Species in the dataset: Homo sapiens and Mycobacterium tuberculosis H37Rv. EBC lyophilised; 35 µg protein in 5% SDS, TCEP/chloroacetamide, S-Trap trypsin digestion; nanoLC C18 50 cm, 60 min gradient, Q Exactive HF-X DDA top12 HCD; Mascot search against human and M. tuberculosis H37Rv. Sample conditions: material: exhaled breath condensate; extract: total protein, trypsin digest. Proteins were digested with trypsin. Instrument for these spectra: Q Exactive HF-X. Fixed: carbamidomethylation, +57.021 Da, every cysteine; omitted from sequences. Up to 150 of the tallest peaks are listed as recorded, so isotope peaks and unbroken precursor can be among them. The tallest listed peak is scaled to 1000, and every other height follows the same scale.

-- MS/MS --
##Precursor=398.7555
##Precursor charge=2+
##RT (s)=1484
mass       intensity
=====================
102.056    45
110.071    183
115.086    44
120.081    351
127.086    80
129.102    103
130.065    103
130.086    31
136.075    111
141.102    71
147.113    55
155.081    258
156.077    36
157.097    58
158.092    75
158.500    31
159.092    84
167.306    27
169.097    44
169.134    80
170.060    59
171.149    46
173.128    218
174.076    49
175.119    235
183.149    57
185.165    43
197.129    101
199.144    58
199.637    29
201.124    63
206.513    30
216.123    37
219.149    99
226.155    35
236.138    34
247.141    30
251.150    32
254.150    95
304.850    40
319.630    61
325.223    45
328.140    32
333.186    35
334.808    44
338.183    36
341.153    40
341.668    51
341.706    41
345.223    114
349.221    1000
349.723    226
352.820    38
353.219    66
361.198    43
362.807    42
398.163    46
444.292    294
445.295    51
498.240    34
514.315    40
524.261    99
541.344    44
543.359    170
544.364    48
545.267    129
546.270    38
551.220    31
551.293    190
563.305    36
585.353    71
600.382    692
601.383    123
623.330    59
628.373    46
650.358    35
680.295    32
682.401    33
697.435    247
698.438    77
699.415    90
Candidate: VPGVVAVR
How sure: 0.99
Lower-ranked matches: n/a
Modified residues: none
Chemical formula: C36H65N11O9
Theoretical neutral mass: 795.4967 Da
Precursor mass error: -0.3 ppm
Cleavages seen: 6 of 7
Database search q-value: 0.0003
Organism: Mycobacterium tuberculosis
Ion assignments: int. PG-CO at 127.09, int. GV-CO at 129.10, int. PG at 155.08, int. GV at 157.10, y1-NH3+ at 158.09, a2+ at 169.13, int. VV-CO at 171.15, y1+ at 175.12, b2+ at 197.13, int. VV at 199.14, a3+ at 226.16, b3-H2O+ at 236.14, b3+ at 254.15, a4+ at 325.22, y3+ at 345.22, y7++ at 349.22, y7++ M+1 at 349.72, b4+ at 353.22, y4+ at 444.29, y4+ M+1 at 445.30, y5+ at 543.36, y5+ M+1 at 544.36, y6+ at 600.38, y6+ M+1 at 601.38, y7+ at 697.44, y7+ M+1 at 698.44